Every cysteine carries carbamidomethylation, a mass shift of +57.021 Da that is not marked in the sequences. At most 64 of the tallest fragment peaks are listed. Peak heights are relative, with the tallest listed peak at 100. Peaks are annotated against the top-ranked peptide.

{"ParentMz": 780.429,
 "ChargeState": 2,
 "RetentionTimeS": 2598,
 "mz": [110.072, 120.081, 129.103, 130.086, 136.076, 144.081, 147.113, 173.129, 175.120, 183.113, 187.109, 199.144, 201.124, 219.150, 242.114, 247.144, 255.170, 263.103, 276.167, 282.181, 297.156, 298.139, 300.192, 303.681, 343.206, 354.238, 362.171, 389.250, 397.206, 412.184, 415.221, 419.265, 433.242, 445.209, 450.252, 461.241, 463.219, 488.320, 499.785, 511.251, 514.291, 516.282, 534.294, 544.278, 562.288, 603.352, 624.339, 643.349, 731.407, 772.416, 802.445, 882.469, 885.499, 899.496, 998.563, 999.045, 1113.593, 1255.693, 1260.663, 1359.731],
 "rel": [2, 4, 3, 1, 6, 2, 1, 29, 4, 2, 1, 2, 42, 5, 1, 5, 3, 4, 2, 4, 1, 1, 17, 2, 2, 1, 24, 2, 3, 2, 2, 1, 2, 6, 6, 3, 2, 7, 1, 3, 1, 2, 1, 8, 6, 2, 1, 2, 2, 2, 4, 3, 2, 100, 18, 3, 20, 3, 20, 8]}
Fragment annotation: [(120.081, "imm. F"), (173.129, "a2"), (175.120, "y1"), (183.113, "b2-H2O"), (199.144, "VV internal"), (201.124, "b2"), (219.150, "VF-CO internal"), (247.144, "VF internal"), (263.103, "FD internal"), (276.167, "y2"), (282.181, "b3-H2O"), (297.156, "PAQ internal"), (300.192, "b3"), (362.171, "VFD internal"), (389.250, "y3"), (412.184, "PAQD internal"), (450.252, "y8²⁺"), (461.241, "VVFD internal"), (488.320, "y4"), (499.785, "y9²⁺"), (511.251, "PAQDV internal"), (534.294, "a5"), (544.278, "b5-H2O"), (562.288, "b5"), (603.352, "y5"), (624.339, "PAQDVI internal"), (643.349, "b6-H2O"), (731.407, "y6"), (802.445, "y7"), (882.469, "y8-NH3"), (899.496, "y8"), (998.563, "y9"), (1113.593, "y10"), (1260.663, "y11"), (1359.731, "y12")]
Interpretation: TVVFDVPAQDVITR (confidence 99%)
Molecular formula: C70H114N18O22
Calculated mass: 1558.8355 Da
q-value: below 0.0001
Residues whose order the peaks leave open: T1-V2

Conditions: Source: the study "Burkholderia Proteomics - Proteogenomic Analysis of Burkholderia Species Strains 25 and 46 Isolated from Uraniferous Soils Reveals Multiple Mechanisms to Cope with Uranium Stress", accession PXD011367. Taxonomy: Burkholderia sp. H5.7(2011). The sample: strain: SRS-46; genome: SAMN08567954; material: cells; treatment: untreated (no uranium); dose: 0 µM uranium; time: 1 day; medium: 4 M medium with 0.04% yeast extract. Proteins were cut into peptides with trypsin. The instrument in this experiment was Q Exactive.